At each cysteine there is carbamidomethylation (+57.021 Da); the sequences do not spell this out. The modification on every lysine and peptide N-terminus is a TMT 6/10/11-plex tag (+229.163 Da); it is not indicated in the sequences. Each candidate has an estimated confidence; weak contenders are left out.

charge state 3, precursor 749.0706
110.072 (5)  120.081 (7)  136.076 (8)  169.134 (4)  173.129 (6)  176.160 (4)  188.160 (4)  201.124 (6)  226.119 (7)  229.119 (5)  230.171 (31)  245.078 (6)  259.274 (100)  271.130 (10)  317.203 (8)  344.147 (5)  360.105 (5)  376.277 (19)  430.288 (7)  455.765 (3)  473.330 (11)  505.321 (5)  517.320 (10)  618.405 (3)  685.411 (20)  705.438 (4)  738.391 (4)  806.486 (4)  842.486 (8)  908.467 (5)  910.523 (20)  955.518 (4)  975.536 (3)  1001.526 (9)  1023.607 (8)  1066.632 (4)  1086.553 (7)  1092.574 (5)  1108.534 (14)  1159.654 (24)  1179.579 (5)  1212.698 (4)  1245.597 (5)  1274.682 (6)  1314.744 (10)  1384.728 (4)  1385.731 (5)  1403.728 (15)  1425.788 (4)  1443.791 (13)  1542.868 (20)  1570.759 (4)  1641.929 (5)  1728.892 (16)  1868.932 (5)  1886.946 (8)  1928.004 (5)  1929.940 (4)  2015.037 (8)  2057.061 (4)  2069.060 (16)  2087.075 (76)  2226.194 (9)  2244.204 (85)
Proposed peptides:
#1 SLSPLDEDAIFTSLEK + a sodium ion in place of a proton (+21.982 Da) (site open) (strong, 90%)
Protein's organism: Bacillus subtilis
Neutral mass: 2244.190 Da
Labelled peaks:
376.277 y_1
505.321 y_2
618.405 y_3
705.438 y_4
806.486 y_5
1066.632 y_7
1274.682 y_9
1403.728 y_10
1728.892 y_13
908.467 y_14²⁺
317.203 b_1
430.288 b_2
517.320 b_3
842.486 b_6
1108.534 b_8
1179.579 b_9
120.081 immonium F
230.171 tag ion

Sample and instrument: The sample analysed here came from Bacillus subtilis PY79. Sample conditions: strain: PY79; material: mature spores; extract: high pH reversed-phase peptide fraction; fraction: 3. Protease: trypsin. Instrument of acquisition: Orbitrap Fusion.